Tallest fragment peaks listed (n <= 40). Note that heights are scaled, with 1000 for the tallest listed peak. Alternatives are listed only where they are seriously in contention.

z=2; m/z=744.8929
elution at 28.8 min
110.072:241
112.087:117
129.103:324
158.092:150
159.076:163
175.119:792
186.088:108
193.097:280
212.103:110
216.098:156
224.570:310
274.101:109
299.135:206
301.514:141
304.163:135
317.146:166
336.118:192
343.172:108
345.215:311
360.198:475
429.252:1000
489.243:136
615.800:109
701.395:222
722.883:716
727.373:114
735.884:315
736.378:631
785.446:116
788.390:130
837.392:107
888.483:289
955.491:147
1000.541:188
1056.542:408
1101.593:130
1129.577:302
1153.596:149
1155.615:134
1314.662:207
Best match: TGGTVTDRLVEANR
Est. probability: 99%
Mods: none
Monoisotopic mass: 1487.7692 Da
Precursor mass error: +1.4 ppm
Explained intensity: 63%
Backbone bonds with an ion: 8 of 13
Source protein: carbonic anhydrase (OGH68_09140, A0ABY6I4G2)
Location: 15-28
Precursor neutral mass: 1487.771 Da
Explained peaks:
  429.252 y7^2
  175.119 y1
  736.378 precursor-NH3^2
  360.198 y3
  1056.542 y9-NH3
  735.884 precursor-H2O^2
  1129.577 b11
  701.395 y6
  1314.662 b13
  299.135 b4-H2O
  1000.541 b10
  317.146 b4
  159.076 b2
  216.098 b3
  158.092 y1-NH3
  955.491 y8-NH3
  489.243 y4
  1155.615 y10-NH3
  1101.593 a11
  788.390 b8
  112.087 immonium R-NH3
  186.088 internal-AN
  343.172 y3-NH3

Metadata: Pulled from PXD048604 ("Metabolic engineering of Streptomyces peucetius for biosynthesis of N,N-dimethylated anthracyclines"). The sample comes from Streptomyces peucetius subsp. caesius. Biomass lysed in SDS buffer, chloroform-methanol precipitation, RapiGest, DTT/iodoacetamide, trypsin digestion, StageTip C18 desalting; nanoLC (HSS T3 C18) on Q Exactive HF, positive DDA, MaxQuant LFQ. The proteins underwent trypsin digestion. Tandem mass spectra were obtained on Q Exactive HF by means of HCD fragmentation.